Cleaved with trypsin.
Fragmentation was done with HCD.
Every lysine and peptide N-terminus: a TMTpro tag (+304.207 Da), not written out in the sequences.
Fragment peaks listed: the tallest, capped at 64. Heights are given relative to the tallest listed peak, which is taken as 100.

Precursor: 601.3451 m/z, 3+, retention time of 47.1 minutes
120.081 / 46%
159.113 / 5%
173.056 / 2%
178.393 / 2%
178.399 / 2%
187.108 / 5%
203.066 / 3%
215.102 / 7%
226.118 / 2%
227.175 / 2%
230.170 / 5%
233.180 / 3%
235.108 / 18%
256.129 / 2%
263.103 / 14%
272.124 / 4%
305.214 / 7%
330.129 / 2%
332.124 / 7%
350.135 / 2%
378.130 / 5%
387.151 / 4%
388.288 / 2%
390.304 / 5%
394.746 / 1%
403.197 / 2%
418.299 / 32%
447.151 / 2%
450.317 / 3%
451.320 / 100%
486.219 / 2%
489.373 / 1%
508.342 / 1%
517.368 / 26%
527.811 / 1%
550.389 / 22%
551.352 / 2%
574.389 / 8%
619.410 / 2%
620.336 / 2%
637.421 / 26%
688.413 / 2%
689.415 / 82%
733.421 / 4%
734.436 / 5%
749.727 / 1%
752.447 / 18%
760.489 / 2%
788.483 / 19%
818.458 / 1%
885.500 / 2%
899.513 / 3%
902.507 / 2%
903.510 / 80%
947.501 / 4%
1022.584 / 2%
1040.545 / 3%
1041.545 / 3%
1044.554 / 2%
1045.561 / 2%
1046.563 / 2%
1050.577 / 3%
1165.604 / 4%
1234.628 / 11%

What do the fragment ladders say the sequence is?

Precursor (3+) at m/z 601.3451: neutral mass 1801.013 Da.

The y series goes from the C-terminus, and its starting value is water plus a proton (19.018):
y1 451.320: +432.302 = K(+304.21)
y2 550.389: +99.069 = V
y3 637.421: +87.032 = S
y4 752.447: +115.026 = D
y5 899.513: +147.066 = F
What is left from the last y ion to MH+: 902.51 = an unresolved gap

The b ladder begins at 1.007 (a proton) and is read from the N-terminus:
b1 418.299: +417.292 = L/I with the terminal +304.21
b2 517.368: +99.069 = V
b3 574.389: +57.021 = G
b4 689.415: +115.026 = D
b5 788.483: +99.068 = V
b6 903.510: +115.027 = D
b7 1050.577: +147.067 = F
b8 1165.604: +115.027 = D
Remaining mass between the last b ion and MH+ - H2O: 618.41 = an unresolved gap

The matching sequence is LVGDVDFDSVK, which has a calculated mass of 1801.012 Da. These steps cannot tell L from I.

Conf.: firm
Fragment matches: immonium F (120.081), int(SV-CO) (159.113), int(GD) (173.056), int(SV) (187.108), int(DS) (203.066), int(DV) (215.102), int(DF-CO) (235.108), int(DF) (263.103), int(VGD) (272.124), cleaved tag (305.214), int(DVD) (330.129), int(FDS-H2O) (332.124), int(FDS) (350.135), int(DFD) (378.130), int(GDVD) (387.151), a1 (390.304), b1 (418.299), y1 (451.320), a2 (489.373), b2 (517.368), y2 (550.389), b3 (574.389), y3-H2O (619.410), y3 (637.421), b4 (689.415), y4-H2O (734.436), y4 (752.447), a5 (760.489), b5 (788.483), b6-H2O (885.500), y5 (899.513), b6 (903.510), a7 (1022.584), b7 (1050.577), b8 (1165.604), b9-H2O (1234.628)